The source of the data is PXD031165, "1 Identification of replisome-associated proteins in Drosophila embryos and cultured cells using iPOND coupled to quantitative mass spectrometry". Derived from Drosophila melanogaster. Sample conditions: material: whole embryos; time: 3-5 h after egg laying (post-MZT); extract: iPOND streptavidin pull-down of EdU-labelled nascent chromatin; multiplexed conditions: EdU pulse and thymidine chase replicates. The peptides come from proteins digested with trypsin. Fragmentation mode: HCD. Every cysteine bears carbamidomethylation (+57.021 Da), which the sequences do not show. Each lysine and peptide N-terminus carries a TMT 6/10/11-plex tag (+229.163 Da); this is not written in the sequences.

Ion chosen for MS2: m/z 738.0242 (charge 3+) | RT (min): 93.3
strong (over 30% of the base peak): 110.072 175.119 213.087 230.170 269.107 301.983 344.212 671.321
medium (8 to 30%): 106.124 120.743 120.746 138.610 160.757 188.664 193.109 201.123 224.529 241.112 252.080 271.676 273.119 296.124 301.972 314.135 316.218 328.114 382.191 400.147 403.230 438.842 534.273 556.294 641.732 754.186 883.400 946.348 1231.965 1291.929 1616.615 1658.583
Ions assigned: 175.119 y1 +R | 403.230 y3 +LD | 534.273 y4 +M | 344.212 b1 +N | 556.294 b3 +PD | 671.321 b4 +D | 883.400 b6 +PD | 273.119 y2-NH3 | 316.218 a1 | 296.124 internal PDT-H2O | 314.135 internal PDT | 328.114 internal PDD | 382.191 internal IMH | 400.147 internal MHM | 110.072 H immonium | 230.170 whole tag
Candidate sequences:
* NPDDPDTVDVIMHMLDR | highly likely, 90%
Mods: only the fixed ones
Formula: C90[13C]4H151N24[15N]O32S2
Monoisotopic mass: 2211.0503 Da
Share of listed intensity explained: 54%
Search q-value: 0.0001
Protein: Filaggrin-2 (FLG2, Q5D862)
Neutral mass: 2211.051 Da
Order taken from the database: P2-D3, P5-D6, T7-H13, L15-D16